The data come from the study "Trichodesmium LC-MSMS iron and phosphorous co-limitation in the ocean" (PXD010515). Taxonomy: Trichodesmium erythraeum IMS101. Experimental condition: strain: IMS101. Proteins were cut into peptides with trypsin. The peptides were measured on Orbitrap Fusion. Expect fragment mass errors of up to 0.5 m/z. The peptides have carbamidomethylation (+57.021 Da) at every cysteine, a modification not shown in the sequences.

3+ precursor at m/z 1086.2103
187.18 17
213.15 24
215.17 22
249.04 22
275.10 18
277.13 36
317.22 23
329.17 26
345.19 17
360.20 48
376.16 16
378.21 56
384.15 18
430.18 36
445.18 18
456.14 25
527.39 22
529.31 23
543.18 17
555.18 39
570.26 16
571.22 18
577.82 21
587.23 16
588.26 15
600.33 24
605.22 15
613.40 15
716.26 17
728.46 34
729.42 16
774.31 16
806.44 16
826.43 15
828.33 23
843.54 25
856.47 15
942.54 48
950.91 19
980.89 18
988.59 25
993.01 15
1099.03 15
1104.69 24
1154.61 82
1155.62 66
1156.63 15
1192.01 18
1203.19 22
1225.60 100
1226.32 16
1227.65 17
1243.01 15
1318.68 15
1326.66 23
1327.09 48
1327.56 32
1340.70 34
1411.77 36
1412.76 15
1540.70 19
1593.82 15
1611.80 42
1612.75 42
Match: FETINPATGEVICNVAEADAPDVDKAVIAAR, probability 99%
Theoretical neutral mass: 3255.6082 Da | Precursor mass error: +0.3 ppm | Share of listed intensity explained: 63% | Bond coverage: 20 of 30 | Protein's organism: Trichodesmium erythraeum | Order not shown by the fragments: F1-E2, I4-N5, P6-A7, G9-E10, V11-I12, C13-V15, P21-D22, A29-R31
Assigned peaks:
317.22: y3
430.18: y4
529.31: y5
600.33: y6
728.46: y7
843.54: y8
942.54: y9
1154.61: y11
577.82: y11++
1225.60: y12
613.40: y12++
1340.70: y13
1411.77: y14
1540.70: y15
1611.80: y16
806.44: y16++
993.01: y19++
1099.03: y21++
1192.01: y23++
1243.01: y24++
1327.09: y26++
277.13: b2
378.21: b3
605.22: b5
826.43: y8-NH3
1593.82: y16-H2O
360.20: b3-H2O
587.23: b5-H2O
249.04: a2
729.42: y7 M+1
1155.62: y11 M+1
1412.76: y14 M+1
1612.75: y16 M+1